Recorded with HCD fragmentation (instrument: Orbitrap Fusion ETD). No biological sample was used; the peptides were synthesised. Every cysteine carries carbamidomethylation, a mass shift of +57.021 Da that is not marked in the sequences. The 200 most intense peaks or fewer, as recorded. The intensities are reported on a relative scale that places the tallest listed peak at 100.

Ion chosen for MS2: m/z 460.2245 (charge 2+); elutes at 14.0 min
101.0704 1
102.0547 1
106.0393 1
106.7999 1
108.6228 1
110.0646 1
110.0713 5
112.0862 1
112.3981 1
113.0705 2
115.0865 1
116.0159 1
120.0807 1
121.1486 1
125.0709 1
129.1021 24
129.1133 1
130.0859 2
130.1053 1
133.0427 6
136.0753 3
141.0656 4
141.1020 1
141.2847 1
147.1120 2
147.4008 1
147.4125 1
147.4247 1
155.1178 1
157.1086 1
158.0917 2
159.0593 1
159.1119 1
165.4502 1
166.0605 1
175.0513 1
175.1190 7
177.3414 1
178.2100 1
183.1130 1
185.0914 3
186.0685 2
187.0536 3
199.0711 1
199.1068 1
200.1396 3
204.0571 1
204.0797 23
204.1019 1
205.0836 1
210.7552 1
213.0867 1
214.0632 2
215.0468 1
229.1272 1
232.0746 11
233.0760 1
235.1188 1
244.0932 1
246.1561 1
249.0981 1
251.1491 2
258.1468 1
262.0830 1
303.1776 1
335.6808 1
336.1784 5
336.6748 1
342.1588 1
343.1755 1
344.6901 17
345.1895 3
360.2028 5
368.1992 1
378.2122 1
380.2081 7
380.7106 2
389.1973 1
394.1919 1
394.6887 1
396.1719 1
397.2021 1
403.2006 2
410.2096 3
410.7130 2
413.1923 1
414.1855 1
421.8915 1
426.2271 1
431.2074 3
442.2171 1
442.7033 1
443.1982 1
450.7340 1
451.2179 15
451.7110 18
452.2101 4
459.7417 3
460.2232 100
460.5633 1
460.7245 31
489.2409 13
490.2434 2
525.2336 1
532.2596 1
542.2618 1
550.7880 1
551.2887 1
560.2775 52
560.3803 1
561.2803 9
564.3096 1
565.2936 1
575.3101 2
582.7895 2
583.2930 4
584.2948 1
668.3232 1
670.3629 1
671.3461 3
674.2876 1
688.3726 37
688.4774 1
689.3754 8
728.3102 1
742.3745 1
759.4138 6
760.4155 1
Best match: CAKAENAR, probability 0.99
Mods: only the fixed ones | Mass error: +0.3 ppm | Precursor neutral mass: 918.434 Da | Cleavage: one end was not made by the enzyme | Stretches of unproven order: none
Assignments:
mz,ion
102.0547,immonium E
112.0862,immonium R-NH3
129.1133,immonium R
133.0427,a1
157.1086,y1-H2O
158.0917,y1-NH3
175.1190,y1
200.1396,internal-AK
204.0797,a2
205.0836,a2 isotope
214.0632,b2-H2O
229.1272,y2-NH3
232.0746,b2
233.0760,b2 isotope
244.0932,internal-EN
246.1561,y2
335.6808,y6-H2O++
336.1784,y6-NH3++
336.6748,y6-NH3++ isotope
342.1588,b3-H2O
343.1755,y3-NH3
344.6901,y6++
345.1895,y6++ isotope
360.2028,y3
380.2081,y7++
380.7106,y7++ isotope
413.1923,b4-H2O
431.2074,b4
451.2179,prec-H2O++
451.7110,prec-NH3++
452.2101,prec-NH3++ isotope
460.2232,prec++
460.7245,prec++ isotope
489.2409,y4
490.2434,y4 isotope
542.2618,y5-H2O
560.2775,y5
561.2803,y5 isotope
670.3629,y6-H2O
671.3461,y6-NH3
674.2876,b6
688.3726,y6
689.3754,y6 isotope
759.4138,y7
760.4155,y7 isotope